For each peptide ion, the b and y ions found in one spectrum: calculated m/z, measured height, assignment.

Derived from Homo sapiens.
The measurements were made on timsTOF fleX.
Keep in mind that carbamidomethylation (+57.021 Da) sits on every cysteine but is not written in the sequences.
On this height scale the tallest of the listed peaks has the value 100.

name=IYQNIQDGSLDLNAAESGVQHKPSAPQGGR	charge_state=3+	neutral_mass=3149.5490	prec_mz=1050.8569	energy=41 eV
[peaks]
895.948:68.3 y18(2+);897.490:16.7 y9;1010.004:66.7 y20(2+);1066.546:100.0 y21(2+);1110.062:85.0 y22(2+);1261.676:55.0 y12

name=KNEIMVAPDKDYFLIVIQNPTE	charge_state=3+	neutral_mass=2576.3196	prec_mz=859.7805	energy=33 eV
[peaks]
786.418:100.0 b7;790.422:57.7 y13(2+);889.463:28.2 b15(2+);896.462:78.8 y15(2+);913.499:32.9 y8;938.997:32.9 b16(2+);995.540:61.2 b17(2+);998.498:11.8 b9;1059.569:75.3 b18(2+);1103.577:32.9 y19(2+);
1116.590:49.4 b19(2+);1215.641:24.7 b21(2+)

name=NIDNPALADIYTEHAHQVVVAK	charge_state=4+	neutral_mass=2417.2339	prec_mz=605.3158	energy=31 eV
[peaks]
554.257:12.0 b5;738.378:60.3 b7;780.473:28.9 y7;851.510:15.7 y8;897.481:100.0 y16(2+);924.442:72.3 b9;932.999:53.0 y17(2+);981.526:66.3 y18(2+);988.569:38.5 y9;1037.526:33.7 b10;
1038.547:33.7 y19(2+);1117.611:53.0 y10;1200.589:55.4 b11

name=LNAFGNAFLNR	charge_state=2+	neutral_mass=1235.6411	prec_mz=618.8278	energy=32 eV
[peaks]
734.394:29.1 y6;791.416:25.5 y7;938.484:100.0 y8;948.494:26.7 b9;1009.521:55.2 y9;1123.564:35.8 y10

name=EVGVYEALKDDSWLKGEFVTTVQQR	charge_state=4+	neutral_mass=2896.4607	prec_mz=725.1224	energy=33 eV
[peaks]
653.812:54.4 b12(2+);748.351:58.4 b7;897.463:49.5 y15(2+);954.976:100.0 y16(2+);960.473:38.6 b17(2+);978.537:23.8 y8;1019.024:28.7 y17(2+);1034.007:25.7 b18(2+);1075.566:63.4 y18(2+);1107.579:27.7 y9;
1111.084:44.6 y19(2+);1134.065:27.7 b20(2+);1175.605:60.4 y20(2+)

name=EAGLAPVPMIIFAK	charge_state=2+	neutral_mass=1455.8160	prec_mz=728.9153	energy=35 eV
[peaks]
539.282:11.7 b6;819.480:68.1 y7;866.444:26.6 b9;918.548:47.9 y8;1015.601:100.0 y9;1086.638:42.6 y10;1199.722:23.4 y11

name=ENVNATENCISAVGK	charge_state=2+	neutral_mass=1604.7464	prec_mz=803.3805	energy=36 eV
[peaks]
848.429:13.2 y8;872.374:14.5 b8;977.472:98.7 y9;1032.405:61.9 b9;1078.520:44.7 y10;1149.557:100.0 y11

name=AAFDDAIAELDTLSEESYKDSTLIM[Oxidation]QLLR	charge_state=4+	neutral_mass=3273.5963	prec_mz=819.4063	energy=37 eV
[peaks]
904.405:48.1 b9;964.985:51.9 y16(2+);1021.527:100.0 y17(2+);1129.565:92.6 y19(2+);1136.511:20.4 b21(2+)

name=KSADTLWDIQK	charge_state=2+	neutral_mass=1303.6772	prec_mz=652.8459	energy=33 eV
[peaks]
802.409:100.0 b7;903.493:75.3 y7;917.436:28.4 b8;1018.520:49.4 y8;1030.520:77.8 b9;1089.557:51.9 y9;1158.579:58.0 b10;1176.589:59.3 y10

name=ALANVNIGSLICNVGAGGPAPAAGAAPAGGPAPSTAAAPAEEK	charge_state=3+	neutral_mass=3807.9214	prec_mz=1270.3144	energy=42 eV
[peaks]
644.325:15.4 y6;761.381:4.3 y17(2+);786.399:6.7 y8;796.899:8.9 y18(2+);832.418:14.4 y19(2+);840.457:3.1 b9;860.929:2.6 y20(2+);887.447:9.1 y9;896.447:12.0 y21(2+);931.966:6.0 y22(2+);
953.541:20.7 b10;974.479:6.2 y10;980.492:100.0 y23(2+);1016.011:2.9 y24(2+);1064.537:15.6 y25(2+);1066.625:8.2 b11;1071.532:14.7 y11;1093.048:14.9 y26(2+);1121.559:8.9 y27(2+);1157.077:7.9 y28(2+);
1185.588:6.7 y29(2+);1239.622:10.3 y13;1292.144:18.0 y31(2+);1296.643:5.5 y14